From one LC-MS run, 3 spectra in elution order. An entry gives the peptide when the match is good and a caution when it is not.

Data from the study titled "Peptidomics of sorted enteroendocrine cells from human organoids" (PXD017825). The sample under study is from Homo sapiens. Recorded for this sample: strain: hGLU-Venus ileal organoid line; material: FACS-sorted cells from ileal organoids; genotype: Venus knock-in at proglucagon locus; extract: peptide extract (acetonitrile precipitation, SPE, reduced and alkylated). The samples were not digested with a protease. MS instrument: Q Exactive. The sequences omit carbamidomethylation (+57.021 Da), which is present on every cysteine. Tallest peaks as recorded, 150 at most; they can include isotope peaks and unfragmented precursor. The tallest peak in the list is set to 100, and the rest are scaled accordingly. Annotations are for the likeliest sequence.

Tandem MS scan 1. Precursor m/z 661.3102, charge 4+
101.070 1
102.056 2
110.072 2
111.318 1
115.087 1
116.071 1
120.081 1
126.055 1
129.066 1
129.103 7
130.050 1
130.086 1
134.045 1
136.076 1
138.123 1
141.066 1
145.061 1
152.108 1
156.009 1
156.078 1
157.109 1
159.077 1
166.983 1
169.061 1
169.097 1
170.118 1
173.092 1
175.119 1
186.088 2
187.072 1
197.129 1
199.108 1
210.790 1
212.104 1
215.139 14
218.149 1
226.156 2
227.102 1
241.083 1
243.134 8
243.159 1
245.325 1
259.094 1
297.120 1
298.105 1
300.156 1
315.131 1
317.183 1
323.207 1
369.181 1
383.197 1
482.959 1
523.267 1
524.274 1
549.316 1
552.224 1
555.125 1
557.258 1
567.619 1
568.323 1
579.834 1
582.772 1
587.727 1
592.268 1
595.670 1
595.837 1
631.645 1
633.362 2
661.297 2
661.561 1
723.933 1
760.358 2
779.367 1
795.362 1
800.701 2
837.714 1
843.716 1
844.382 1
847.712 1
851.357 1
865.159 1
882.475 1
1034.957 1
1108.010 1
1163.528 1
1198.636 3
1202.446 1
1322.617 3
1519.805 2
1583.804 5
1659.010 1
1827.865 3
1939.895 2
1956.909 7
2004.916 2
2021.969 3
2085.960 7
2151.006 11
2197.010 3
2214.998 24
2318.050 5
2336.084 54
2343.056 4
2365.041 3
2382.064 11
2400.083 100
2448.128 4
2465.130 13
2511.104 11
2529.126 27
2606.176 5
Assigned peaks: 175.119: y1 +R; 1198.636: y10; 1583.804: y13 +NRD; 1827.865: y15 +ED; 1956.909: y16 +E; 2085.960: y17 +E; 2214.998: y18 +E; 1108.010: y18++; 2343.056: y19 +Q; 2400.083: y20 +G; 800.701: y20+++; 2529.126: y21 +E; 843.716: y21+++; 243.134: b2 +LE; 300.156: b3 +G; 557.258: b5 +QE; 157.109: y1-H2O; 1519.805: y13-CH4SO; 1939.895: y16-NH3; 2021.969: y17-CH4SO; 1034.957: y17-NH3++; 2151.006: y18-CH4SO; 2197.010: y18-H2O; 1163.528: y19-NH3++; 2336.084: y20-CH4SO; 2382.064: y20-H2O; 2465.130: y21-CH4SO; 2511.104: y21-H2O; 215.139: a2; 159.077: int EG-CO; 169.061: int EG-H2O; 186.088: int GQ; 187.072: int EG; 241.083: int EE-H2O; 259.094: int EE; 297.120: int EGQ-H2O; 315.131: int EGQ; 101.070: imm Q; 102.056: imm E; 120.081: imm F
Match: LEGQEEEEDNRDSSM(ox)KLSFRAR, very likely, 90%
Theoretical neutral mass: 2641.2038 Da

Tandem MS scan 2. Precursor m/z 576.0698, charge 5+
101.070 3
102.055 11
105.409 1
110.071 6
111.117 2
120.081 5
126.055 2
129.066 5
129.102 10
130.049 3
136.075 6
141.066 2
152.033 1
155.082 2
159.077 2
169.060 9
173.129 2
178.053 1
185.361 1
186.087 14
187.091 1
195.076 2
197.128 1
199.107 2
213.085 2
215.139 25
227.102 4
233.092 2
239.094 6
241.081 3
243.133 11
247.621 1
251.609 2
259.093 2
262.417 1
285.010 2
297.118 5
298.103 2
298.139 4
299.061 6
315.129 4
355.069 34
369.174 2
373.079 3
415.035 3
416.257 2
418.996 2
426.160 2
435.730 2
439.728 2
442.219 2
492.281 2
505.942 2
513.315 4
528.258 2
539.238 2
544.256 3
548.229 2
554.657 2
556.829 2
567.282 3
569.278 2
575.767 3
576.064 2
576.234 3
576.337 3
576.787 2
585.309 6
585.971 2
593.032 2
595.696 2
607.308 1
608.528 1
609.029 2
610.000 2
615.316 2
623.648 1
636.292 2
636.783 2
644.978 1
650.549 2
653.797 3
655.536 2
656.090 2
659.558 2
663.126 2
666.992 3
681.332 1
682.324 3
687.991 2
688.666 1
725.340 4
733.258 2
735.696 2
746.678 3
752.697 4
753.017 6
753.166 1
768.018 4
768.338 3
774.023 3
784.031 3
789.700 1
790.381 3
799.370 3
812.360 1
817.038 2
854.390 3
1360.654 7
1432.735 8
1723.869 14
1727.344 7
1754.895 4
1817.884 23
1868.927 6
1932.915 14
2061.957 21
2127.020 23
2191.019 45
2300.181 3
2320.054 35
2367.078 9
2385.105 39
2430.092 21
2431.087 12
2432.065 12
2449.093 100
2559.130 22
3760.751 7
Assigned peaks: 435.730: y7++; 1432.735: y12; 1817.884: y15 +NRD; 1932.915: y16 +D; 644.978: y16+++; 2061.957: y17 +E; 687.991: y17+++; 2191.019: y18 +E; 2320.054: y19 +E; 774.023: y19+++; 2449.093: y20 +E; 817.038: y20+++; 243.133: b2 +LE; 1868.927: y16-CH4SO; 2127.020: y18-CH4SO; 2385.105: y20-CH4SO; 2559.130: y21-H2O; 539.238: b5-H2O; 215.139: a2; 576.064: precursor^5; 186.087: int GQ; 241.081: int EE-H2O; 259.093: int EE; 297.118: int EGQ-H2O; 315.129: int EGQ; 101.070: imm Q; 102.055: imm E; 120.081: imm F; 136.075: imm Y; 187.091: int GQ isotope
Match: LEGQEEEEDNRDSSM(ox)KLSFRARAY, very likely, 90%
Theoretical neutral mass: 2875.3043 Da

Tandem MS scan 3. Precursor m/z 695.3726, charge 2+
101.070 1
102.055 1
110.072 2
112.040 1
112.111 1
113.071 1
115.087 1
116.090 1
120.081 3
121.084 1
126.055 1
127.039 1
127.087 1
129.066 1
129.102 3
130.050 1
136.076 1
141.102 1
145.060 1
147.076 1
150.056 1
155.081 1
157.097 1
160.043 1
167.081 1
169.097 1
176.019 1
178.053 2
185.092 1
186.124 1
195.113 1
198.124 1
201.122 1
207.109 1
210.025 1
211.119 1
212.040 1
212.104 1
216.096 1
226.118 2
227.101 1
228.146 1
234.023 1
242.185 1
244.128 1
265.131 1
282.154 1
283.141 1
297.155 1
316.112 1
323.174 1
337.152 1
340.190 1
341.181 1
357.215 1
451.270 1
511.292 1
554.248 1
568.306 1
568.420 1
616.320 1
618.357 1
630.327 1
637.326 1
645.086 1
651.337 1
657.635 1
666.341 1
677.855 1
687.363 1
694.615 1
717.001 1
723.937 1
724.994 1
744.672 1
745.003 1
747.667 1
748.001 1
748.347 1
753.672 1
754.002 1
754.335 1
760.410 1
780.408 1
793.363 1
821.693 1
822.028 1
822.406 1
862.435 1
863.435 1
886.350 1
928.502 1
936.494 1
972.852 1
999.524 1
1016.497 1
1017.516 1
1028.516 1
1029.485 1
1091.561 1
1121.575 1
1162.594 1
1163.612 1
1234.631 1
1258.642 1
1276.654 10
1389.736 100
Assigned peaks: 357.215: y3 +PQL; 511.292: y5 +PG; 568.306: y6 +G; 928.502: y9 +GFR; 1091.561: y10 +Y; 1162.594: y11 +A; 228.146: b2 +AR; 666.341: b6; 1258.642: b12; 340.190: y3-NH3; 651.337: y12-NH3++; 211.119: b2-NH3; 282.154: b3-NH3; 862.435: b8-NH3; 1016.497: b10-NH3; 1389.736: precursor; 101.070: imm Q; 120.081: imm F; 136.076: imm Y; 121.084: imm F isotope; 863.435: b8-NH3 isotope
Match: ARAYGFRGPGPQL, toss-up, 60%